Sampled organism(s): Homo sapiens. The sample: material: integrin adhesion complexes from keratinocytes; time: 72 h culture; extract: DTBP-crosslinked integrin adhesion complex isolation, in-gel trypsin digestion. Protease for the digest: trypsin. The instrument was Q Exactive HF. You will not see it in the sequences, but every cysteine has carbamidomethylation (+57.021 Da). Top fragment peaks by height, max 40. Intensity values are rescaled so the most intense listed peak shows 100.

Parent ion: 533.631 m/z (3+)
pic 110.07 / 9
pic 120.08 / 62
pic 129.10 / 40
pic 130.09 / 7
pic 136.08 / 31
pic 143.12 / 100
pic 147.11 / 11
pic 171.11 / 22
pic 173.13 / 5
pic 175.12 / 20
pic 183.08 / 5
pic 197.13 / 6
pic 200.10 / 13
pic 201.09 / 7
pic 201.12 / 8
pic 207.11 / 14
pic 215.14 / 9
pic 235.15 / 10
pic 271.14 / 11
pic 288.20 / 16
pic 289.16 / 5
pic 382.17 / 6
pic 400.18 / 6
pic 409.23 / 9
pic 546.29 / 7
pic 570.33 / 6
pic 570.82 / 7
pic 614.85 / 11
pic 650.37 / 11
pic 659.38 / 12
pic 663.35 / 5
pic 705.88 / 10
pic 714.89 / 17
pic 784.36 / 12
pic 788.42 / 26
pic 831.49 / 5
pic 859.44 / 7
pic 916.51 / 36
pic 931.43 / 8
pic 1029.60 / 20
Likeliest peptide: GLEAAQIKELEELR (very high, 99%)
Elemental formula: C69H119N19O24 | Monoisotopic mass: 1597.8675 Da | Explained intensity: 57% | Backbone bonds with an ion: 10 of 13 | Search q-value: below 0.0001 | Protein match: Nuclear mitotic apparatus protein 1 (NUMA1, Q14980) | Residues: 1071-1084 | Taxon: Homo sapiens | Observed mass: 1597.871 Da
What each peak is:
a2: 143.12
y7: 916.51
y6: 788.42
b2: 171.11
y1: 175.12
y8: 1029.60
y12++: 714.89
y2: 288.20
internal-AQ: 200.10
y5: 659.38
y11++: 650.37
internal-AAQ: 271.14
y10++: 614.85
y12-H2O++: 705.88
y4: 546.29
y9-NH3++: 570.82
internal-EA: 201.09
y9-H2O++: 570.33
internal-EAAQ: 400.18
internal-EA-H2O: 183.08